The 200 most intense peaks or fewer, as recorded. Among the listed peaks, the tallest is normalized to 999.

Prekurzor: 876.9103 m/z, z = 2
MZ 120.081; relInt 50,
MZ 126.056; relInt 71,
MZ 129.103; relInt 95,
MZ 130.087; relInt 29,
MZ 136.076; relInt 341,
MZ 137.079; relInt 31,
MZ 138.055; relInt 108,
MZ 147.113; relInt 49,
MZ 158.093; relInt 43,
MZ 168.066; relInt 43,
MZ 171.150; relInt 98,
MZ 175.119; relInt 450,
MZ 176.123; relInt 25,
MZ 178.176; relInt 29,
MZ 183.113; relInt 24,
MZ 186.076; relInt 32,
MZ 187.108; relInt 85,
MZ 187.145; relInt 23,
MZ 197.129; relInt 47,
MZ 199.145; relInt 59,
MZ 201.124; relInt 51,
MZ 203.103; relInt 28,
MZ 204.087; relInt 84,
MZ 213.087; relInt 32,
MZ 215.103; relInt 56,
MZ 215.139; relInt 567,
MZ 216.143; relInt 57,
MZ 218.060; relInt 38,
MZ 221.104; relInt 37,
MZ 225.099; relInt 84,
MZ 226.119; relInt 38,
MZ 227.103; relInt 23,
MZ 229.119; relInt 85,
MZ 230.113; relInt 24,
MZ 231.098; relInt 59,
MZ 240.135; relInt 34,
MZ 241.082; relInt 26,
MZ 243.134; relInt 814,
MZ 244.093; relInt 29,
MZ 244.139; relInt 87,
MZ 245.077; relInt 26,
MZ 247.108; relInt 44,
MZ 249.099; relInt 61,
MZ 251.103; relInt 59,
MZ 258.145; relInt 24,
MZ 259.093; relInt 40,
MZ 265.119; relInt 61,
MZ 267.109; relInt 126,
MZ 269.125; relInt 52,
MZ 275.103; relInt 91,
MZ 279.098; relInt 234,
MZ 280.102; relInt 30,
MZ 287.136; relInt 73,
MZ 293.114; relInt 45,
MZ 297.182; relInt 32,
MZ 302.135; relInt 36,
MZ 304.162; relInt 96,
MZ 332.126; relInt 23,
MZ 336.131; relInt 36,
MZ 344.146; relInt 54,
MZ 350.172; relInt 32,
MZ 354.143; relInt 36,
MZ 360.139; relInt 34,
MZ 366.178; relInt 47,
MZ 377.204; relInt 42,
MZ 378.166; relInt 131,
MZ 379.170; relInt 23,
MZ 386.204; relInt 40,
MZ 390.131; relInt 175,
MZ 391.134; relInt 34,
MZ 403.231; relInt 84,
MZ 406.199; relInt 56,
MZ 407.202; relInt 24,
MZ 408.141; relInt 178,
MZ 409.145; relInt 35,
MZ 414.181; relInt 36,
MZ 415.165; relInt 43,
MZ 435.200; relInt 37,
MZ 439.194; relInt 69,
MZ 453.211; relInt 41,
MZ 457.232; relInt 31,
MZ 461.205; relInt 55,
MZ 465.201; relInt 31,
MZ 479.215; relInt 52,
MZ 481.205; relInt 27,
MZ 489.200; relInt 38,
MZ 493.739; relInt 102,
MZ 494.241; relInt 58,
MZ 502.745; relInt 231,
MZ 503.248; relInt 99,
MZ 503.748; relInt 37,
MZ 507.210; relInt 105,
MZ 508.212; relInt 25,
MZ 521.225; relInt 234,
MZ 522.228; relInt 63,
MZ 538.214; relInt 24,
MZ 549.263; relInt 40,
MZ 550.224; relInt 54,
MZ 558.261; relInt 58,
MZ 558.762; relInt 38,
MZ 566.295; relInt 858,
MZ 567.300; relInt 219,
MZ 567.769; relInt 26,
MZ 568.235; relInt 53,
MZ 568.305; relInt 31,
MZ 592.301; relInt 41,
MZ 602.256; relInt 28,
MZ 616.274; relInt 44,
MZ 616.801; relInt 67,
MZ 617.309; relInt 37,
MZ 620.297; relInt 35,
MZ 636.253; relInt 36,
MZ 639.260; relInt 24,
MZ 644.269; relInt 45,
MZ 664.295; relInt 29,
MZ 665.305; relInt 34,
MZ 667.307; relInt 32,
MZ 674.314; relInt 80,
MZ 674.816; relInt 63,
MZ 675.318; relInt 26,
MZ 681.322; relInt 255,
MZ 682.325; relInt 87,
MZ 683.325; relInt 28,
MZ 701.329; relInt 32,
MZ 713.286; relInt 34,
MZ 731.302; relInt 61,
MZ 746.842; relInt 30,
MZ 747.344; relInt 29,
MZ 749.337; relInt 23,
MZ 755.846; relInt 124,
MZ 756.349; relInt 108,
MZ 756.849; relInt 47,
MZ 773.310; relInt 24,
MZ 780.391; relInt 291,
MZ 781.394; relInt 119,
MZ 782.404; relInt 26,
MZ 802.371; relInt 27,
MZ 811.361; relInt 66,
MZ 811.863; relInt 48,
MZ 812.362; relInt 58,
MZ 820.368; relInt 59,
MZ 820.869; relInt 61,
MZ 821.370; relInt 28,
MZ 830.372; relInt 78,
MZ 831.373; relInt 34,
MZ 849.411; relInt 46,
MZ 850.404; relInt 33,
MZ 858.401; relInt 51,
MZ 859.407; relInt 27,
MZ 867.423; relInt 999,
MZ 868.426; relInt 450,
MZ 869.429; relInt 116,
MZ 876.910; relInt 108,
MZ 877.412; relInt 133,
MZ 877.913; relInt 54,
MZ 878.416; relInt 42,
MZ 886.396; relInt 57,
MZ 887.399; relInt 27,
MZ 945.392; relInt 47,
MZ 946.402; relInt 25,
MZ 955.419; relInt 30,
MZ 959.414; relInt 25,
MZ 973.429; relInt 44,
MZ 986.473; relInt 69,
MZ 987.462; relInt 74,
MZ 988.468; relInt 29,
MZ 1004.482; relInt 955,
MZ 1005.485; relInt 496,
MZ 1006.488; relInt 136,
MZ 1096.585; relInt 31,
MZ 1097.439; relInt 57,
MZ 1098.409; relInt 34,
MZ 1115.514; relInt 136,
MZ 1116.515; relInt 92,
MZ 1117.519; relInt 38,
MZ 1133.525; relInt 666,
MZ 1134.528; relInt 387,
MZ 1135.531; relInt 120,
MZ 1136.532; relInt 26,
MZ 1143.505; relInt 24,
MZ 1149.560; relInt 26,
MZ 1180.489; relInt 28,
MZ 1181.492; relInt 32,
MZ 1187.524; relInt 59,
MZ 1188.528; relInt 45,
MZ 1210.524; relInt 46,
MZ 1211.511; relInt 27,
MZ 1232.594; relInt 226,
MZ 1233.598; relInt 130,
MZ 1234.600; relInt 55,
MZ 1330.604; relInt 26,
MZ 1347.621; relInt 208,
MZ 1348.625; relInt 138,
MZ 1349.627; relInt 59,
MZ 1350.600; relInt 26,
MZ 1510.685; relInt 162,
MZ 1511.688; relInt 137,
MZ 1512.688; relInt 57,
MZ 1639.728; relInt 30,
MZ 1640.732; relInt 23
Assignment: IEYN(deam)VEHSVDYVER
Estimated probability: 0.99
Elemental formula: C77H113N19O28; Precursor mass error: +3.3 ppm; Matched intensity: 84%; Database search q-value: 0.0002; Order taken from the database: none
Fragment matches:
* 136.076 = Y immonium
* 137.079 = Y immonium+i
* 158.093 = y1-NH3
* 175.119 = y1
* 176.123 = y1+i
* 187.108 = internal-SV
* 201.124 = internal-VE-CO
* 215.103 = internal-N(deam)V
* 215.139 = a2
* 216.143 = a2+i
* 225.099 = internal-HS
* 229.119 = internal-VE
* 243.134 = b2
* 244.139 = b2+i
* 249.099 = internal-EH-H2O
* 251.103 = internal-YN(deam)-CO
* 265.119 = internal-EY-CO
* 267.109 = internal-EH
* 275.103 = internal-EY-H2O
* 279.098 = internal-YN(deam)
* 280.102 = internal-YN(deam)+i
* 287.136 = y2-NH3
* 293.114 = internal-EY
* 302.135 = internal-SVD
* 304.162 = y2
* 336.131 = internal-EHS-H2O
* 344.146 = internal-N(deam)VE
* 354.143 = internal-EHS
* 366.178 = internal-VEH
* 378.166 = internal-YN(deam)V
* 379.170 = internal-YN(deam)V+i
* 386.204 = y3-NH3
* 390.131 = internal-EYN(deam)-H2O
* 391.134 = internal-EYN(deam)-H2O+i
* 403.231 = y3
* 406.199 = b3
* 407.202 = b3+i
* 408.141 = internal-EYN(deam)
* 409.145 = internal-EYN(deam)+i
* 439.194 = internal-HSVD
* 453.211 = internal-VEHS
* 465.201 = internal-SVDY
* 481.205 = internal-N(deam)VEH
* 493.739 = y8-H2O²⁺
* 494.241 = y8-H2O²⁺+i
* 502.745 = y8²⁺
* 503.248 = y8²⁺+i
* 503.748 = y8²⁺+2i
* 507.210 = internal-EYN(deam)V
* 508.212 = internal-EYN(deam)V+i
* 521.225 = b4
* 522.228 = b4+i
* 549.263 = y4-NH3
* 558.261 = y9-H2O²⁺
* 558.762 = y9-H2O²⁺+i
* 566.295 = y4
* 567.300 = y4+i
* 568.305 = y4+2i
* 592.301 = a5
* 616.801 = y10²⁺
* 620.297 = b5
* 664.295 = y5-NH3
* 665.305 = y11-H2O²⁺
* 674.314 = y11²⁺
* 674.816 = y11²⁺+i
* 675.318 = y11²⁺+2i
* 681.322 = y5
* 682.325 = y5+i
* 683.325 = y5+2i
* 746.842 = y12-H2O²⁺
* 747.344 = y12-H2O²⁺+i
* 749.337 = b6
* 755.846 = y12²⁺
* 756.349 = y12²⁺+i
* 756.849 = y12²⁺+2i
* 780.391 = y6
* 781.394 = y6+i
* 782.404 = y6+2i
* 811.361 = y13-H2O²⁺
* 811.863 = y13-H2O²⁺+i
* 812.362 = y13-H2O²⁺+2i
* 820.368 = y13²⁺
* 820.869 = y13²⁺+i
* 821.370 = y13²⁺+2i
* 849.411 = y7-H2O
* 850.404 = y7-NH3
* 858.401 = a7
* 859.407 = a7+i
* 867.423 = y7
* 868.426 = y7+i
* 869.429 = y7+2i
* 876.910 = parent²⁺
* 877.412 = parent²⁺+i
* 877.913 = parent²⁺+2i
* 878.416 = parent²⁺+3i
* 886.396 = b7
* 887.399 = b7+i
* 955.419 = b8-H2O
* 973.429 = b8
* 986.473 = y8-H2O
* 987.462 = y8-NH3
* 988.468 = y8-NH3+i
* 1004.482 = y8
* 1005.485 = y8+i
* 1006.488 = y8+2i
* 1115.514 = y9-H2O
* 1116.515 = y9-H2O+i
* 1117.519 = y9-H2O+2i
* 1133.525 = y9
* 1134.528 = y9+i
* 1135.531 = y9+2i
* 1136.532 = y9+3i
* 1187.524 = b10
* 1188.528 = b10+i
* 1232.594 = y10
* 1233.598 = y10+i
* 1234.600 = y10+2i
* 1330.604 = y11-NH3
* 1347.621 = y11
* 1348.625 = y11+i
* 1349.627 = y11+2i
* 1350.600 = b11
* 1510.685 = y12
* 1511.688 = y12+i
* 1512.688 = y12+2i
* 1639.728 = y13
* 1640.732 = y13+i

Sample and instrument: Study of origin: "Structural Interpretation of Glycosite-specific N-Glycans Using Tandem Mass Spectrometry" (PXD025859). Proteins reduced (DTT), alkylated (iodoacetamide), trypsin digested twice, desalted on C18/HLB; intact glycopeptides enriched by Oasis MAX and/or ZIC-HILIC in different orders; some treated with exoglycosidases; LC-MS/MS on Orbitrap Fusion Lumos with stepped collision energy. The sample: organism: Mus musculus; material: brain; treatment: sialidase. Peptides were generated by digestion with trypsin. Recorded with HCD fragmentation (instrument: Orbitrap Fusion Lumos).